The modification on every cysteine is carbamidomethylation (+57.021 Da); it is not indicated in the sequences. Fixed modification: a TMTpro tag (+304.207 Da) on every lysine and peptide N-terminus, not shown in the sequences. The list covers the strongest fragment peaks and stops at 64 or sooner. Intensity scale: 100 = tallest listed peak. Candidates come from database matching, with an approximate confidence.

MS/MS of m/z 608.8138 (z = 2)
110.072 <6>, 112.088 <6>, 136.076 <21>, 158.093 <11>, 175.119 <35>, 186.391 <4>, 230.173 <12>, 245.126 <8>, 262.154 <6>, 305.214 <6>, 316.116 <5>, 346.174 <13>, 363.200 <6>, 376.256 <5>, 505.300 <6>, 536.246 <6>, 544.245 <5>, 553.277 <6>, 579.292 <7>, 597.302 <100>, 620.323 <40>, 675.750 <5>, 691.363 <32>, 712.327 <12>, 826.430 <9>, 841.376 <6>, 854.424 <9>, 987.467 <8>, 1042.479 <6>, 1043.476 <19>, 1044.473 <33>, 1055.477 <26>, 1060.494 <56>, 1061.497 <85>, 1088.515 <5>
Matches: {"AEDAYTSR": "secure, 99%"}
Calculated monoisotopic mass: 1215.6056 Da; Mass error: +6.1 ppm; Bonds covered: 7 of 7; Source protein: Clustered mitochondria protein homolog (Cluh, Q5SW19); Protein positions: 336-343; Observed mass: 1215.613 Da; Residues whose order the peaks leave open: none
Explained peaks: 175.119 (y1); 262.154 (y2); 363.200 (y3); 597.302 (y5); 712.327 (y6); 841.376 (y7); 376.256 (b1); 505.300 (b2); 620.323 (b3); 691.363 (b4); 854.424 (b5); 158.093 (y1-NH3); 245.126 (y2-NH3); 346.174 (y3-NH3); 579.292 (y5-H2O); 826.430 (a5); 316.116 (EDA internal); 112.088 (imm(R-NH3)); 136.076 (imm(Y)); 305.214 (whole tag)

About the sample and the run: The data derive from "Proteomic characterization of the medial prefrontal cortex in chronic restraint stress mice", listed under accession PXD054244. Biological source: Mus musculus. Sample details: material: medial prefrontal cortex. Proteolysis: trypsin. The spectra were recorded on Orbitrap Fusion Lumos.